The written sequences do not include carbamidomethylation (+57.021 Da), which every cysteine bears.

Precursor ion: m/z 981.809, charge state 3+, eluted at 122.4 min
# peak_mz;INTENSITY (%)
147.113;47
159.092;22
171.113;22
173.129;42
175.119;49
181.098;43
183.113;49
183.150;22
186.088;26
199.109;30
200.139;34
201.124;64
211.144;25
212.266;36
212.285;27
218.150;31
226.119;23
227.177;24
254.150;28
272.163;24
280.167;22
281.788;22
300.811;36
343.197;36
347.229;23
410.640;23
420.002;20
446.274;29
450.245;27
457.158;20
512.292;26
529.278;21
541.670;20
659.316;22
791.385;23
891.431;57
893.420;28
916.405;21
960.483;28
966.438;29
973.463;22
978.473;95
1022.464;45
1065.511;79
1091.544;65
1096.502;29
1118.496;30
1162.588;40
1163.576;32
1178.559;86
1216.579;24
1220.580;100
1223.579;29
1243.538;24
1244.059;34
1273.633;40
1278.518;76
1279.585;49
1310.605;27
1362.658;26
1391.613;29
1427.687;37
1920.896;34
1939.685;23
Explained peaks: 147.113 y1 +K | 218.150 y2 +A | 893.420 y7 | 1022.464 y8 +E | 1178.559 y10 +GV | 1279.585 y11 +T | 1216.579 y21++ | 512.292 b4 | 1091.544 b9 | 1220.580 b10 +E | 659.316 b11++ +P | 201.124 y2-NH3 | 200.139 a2 | 960.483 p-CH4SO+++
Potential peptides:
* QVQRPGFFMEPTVFTGVEDHM[Oxidation]YLAK (confidence 0.90)
Modified residues: oxidation on M21; Calculated monoisotopic mass: 2942.4095 Da; Matched intensity: 29%; Bond coverage: 10 of 24; Protein match: 10-formyltetrahydrofolate dehydrogenase (Aldh1l2, A0A8I5ZRH3); Location: 799-823; Organism: Rattus norvegicus; Order not fixed by the main ion series: Q1-R4, P5-M9, T12-F14, G16-V17, D19-L23

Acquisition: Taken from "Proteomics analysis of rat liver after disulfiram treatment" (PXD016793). The biological source of the sample is Rattus norvegicus. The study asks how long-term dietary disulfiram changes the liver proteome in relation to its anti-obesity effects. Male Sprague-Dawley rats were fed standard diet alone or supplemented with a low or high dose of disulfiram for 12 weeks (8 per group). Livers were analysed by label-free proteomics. Experimental condition: strain: Sprague-Dawley; material: liver; treatment: disulfiram; dose: 100 mg/kg body weight; medium: standard diet; time: 12 weeks. enzyme=trypsin. Peptides were fragmented with HCD and the spectra were recorded on Q Exactive.